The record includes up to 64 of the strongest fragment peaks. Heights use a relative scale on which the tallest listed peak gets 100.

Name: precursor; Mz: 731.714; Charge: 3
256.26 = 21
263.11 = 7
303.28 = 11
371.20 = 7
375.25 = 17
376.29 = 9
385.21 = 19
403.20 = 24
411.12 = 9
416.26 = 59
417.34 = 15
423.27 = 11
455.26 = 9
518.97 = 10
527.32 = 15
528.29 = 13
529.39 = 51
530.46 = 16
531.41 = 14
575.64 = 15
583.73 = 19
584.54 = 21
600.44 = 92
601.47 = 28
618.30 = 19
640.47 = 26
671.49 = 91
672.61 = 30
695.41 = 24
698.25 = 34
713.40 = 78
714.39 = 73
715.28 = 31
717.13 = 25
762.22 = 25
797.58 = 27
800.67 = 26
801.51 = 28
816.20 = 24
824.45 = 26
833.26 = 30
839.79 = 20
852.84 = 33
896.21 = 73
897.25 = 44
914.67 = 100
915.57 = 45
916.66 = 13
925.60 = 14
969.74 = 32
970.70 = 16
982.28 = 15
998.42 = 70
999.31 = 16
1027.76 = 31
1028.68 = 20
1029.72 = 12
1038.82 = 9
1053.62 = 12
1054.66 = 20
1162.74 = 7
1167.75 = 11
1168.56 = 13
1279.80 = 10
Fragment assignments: 256.26 [b3], 303.28 [y3], 375.25 [a4], 385.21 [b4-H2O], 403.20 [b4], 416.26 [y4], 417.34 [y4 isotope], 527.32 [b11++], 529.39 [y5], 530.46 [y5 isotope], 583.73 [b12++], 600.44 [y6], 601.47 [y6 isotope], 618.30 [b7], 640.47 [b13++], 671.49 [y7], 672.61 [y7 isotope], 762.22 [b15++], 797.58 [b16++], 800.67 [y8], 833.26 [b17++], 852.84 [y17++], 896.21 [y18++], 914.67 [y9], 915.57 [y9 isotope], 969.74 [y19++], 998.42 [y20++], 1027.76 [y10], 1028.68 [y10 isotope], 1053.62 [b11], 1279.80 [b13]
Possible peptides:
  TPGFSGADLANLLNEAAILAGR with a sodium ion in place of a proton (+21.982 Da); the site is not settled 0.90
Precursor neutral mass: 2192.120 Da

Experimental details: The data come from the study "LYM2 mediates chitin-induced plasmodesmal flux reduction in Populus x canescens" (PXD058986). Species of origin: Populus tremula x Populus alba. Experimental condition: strain: INRA 717-1B4; material: leaf; extract: chitin bead affinity pull-down, SDS-PAGE gel slice in-gel tryptic digest. The proteins were cleaved with trypsin. What were the spectra measured on? LTQ Orbitrap Velos. Expect fragment mass errors of up to 0.5 m/z.